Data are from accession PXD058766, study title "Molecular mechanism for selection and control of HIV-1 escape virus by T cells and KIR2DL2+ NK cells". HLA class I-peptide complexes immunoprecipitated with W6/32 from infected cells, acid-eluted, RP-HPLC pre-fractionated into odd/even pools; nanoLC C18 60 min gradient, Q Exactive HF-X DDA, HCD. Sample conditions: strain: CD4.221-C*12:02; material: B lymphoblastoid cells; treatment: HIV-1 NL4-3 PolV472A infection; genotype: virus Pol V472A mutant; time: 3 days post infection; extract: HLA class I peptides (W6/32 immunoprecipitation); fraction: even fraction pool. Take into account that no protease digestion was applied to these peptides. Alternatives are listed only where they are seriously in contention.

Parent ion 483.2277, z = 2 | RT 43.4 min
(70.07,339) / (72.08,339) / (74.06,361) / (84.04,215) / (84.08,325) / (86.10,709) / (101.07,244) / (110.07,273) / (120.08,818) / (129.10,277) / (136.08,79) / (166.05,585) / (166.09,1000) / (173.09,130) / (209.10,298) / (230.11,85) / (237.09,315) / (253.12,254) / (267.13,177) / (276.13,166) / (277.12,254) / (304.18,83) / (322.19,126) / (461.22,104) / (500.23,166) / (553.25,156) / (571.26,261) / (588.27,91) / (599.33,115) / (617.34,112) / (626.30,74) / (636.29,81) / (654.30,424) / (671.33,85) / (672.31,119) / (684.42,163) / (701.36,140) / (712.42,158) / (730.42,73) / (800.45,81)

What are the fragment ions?
166.09 = y1 +F, 209.10 = b2 +HA, 500.23 = b5 +FGS, 571.26 = b6 +A, 672.31 = b7 +T, 276.13 = y2-H2O, 277.12 = y2-NH3, 654.30 = b7-H2O, 74.06 = imm T, 84.04 = imm Q-NH3, 101.07 = imm Q, 110.07 = imm H, 120.08 = imm F

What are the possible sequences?
HAFGSATQF, probability 99%

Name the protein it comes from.
DNA-dependent protein kinase catalytic subunit (PRKDC, P78527, Homo sapiens), residues 3944 to 3952.

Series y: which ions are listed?
y1.

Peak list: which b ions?
b2, b5, b6 and b7.